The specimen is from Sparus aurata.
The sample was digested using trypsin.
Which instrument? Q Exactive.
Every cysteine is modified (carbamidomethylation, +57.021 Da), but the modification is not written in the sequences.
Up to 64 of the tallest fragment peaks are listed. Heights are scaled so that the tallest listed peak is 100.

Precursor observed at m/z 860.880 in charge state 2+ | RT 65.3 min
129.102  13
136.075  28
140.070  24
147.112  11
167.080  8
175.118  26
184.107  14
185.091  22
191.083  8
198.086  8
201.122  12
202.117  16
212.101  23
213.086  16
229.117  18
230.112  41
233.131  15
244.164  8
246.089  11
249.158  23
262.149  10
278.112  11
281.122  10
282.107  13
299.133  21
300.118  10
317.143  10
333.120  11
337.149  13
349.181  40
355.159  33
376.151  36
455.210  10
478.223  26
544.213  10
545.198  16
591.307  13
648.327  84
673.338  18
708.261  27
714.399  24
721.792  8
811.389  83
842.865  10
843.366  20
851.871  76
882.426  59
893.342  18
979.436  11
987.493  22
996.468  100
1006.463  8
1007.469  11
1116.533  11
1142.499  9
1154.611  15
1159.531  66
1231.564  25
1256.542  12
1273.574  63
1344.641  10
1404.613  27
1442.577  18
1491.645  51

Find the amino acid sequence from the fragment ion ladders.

The precursor m/z of 860.880 at charge 2+ translates to a neutral mass of 1719.745 Da.

y ladder as read from the C-terminus, with water plus a proton (19.018) as the base:
y1 175.118: +156.100 = R
y2 262.149: +87.031 = S
y3 349.181: +87.032 = S
y4 478.223: +129.042 = E
y5 591.307: +113.084 = L/I
y6 648.327: +57.020 = G
y7 811.389: +163.062 = Y
y8 882.426: +71.037 = A
y9 996.468: +114.042 = N
y10 1159.531: +163.063 = Y
y11 1273.574: +114.043 = N
y12 1404.613: +131.039 = M
y13 1491.645: +87.032 = S
Delta (MH+ - last y): 229.11 = tentatively Q + T, order unknown

b-ion ladder, read starting at the N-terminus, from a single proton (1.007):
b2 230.112: +229.105 = tentatively Q + T, order unknown
b3 317.143: +87.031 = S

That gives <229.105>SMNYNAYGLESSR; these steps do not settle the rest. Mass does not tell L from I, so L stands for either.

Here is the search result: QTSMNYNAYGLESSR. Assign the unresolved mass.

229.105: QT, 229.106 by calculation
Its calculated mass is 1719.752 Da, and the precursor gives 1719.745.

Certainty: 0.99
Labelled peaks: 175.118 is y(1), 262.149 is y(2), 349.181 is y(3), 478.223 is y(4), 591.307 is y(5), 648.327 is y(6), 811.389 is y(7), 882.426 is y(8), 996.468 is y(9), 1159.531 is y(10), 1273.574 is y(11), 1404.613 is y(12), 1491.645 is y(13), 230.112 is b(2), 317.143 is b(3), 979.436 is y(9)-NH3, 1142.499 is y(10)-NH3, 1256.542 is y(11)-NH3, 212.101 is b(2)-H2O, 213.086 is b(2)-NH3, 299.133 is b(3)-H2O, 300.118 is b(3)-NH3, 544.213 is b(5)-H2O, 545.198 is b(5)-NH3, 708.261 is b(6)-NH3, 893.342 is b(8)-NH3, 1442.577 is b(13)-NH3, 202.117 is a(2), 851.871 is precursor-H2O 2+, 246.089 is MN internal, 278.112 is NY internal, 333.120 is SMN internal, 136.075 is imm Y